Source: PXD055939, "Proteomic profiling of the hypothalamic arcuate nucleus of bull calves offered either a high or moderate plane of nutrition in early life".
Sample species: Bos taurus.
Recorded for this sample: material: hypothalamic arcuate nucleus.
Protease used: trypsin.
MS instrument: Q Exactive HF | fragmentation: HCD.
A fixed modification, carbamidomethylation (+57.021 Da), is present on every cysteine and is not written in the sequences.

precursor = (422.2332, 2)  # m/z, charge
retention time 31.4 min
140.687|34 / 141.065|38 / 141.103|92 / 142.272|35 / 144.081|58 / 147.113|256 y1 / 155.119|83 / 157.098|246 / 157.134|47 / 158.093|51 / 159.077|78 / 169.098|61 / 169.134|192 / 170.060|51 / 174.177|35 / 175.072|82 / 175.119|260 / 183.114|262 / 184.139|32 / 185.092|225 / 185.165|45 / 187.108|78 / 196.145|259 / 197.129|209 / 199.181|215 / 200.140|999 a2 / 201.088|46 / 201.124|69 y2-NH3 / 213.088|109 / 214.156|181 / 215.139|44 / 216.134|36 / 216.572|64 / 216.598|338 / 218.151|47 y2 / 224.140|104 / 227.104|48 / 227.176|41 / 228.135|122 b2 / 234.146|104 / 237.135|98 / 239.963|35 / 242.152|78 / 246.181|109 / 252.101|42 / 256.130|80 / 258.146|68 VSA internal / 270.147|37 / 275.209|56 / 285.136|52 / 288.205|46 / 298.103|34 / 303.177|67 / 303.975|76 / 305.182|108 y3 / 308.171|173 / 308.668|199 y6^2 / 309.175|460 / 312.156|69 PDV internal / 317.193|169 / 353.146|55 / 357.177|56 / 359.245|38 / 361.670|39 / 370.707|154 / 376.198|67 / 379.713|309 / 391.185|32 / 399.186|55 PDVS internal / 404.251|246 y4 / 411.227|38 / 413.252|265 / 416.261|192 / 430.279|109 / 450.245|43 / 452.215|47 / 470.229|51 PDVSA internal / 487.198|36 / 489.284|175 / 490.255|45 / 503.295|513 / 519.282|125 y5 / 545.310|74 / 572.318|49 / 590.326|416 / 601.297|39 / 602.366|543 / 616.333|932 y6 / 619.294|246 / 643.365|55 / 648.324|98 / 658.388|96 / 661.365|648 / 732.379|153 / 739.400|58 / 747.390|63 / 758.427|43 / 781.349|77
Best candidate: NLPDVSAK, 0.99
Modifications: none
Chemical formula: C36H62N10O13
Error: +2.4 ppm
Share of listed intensity explained: 24%
From protein: Ketohexokinase (Fructokinase) (KHK, Q0II75)
Position in protein: 161-168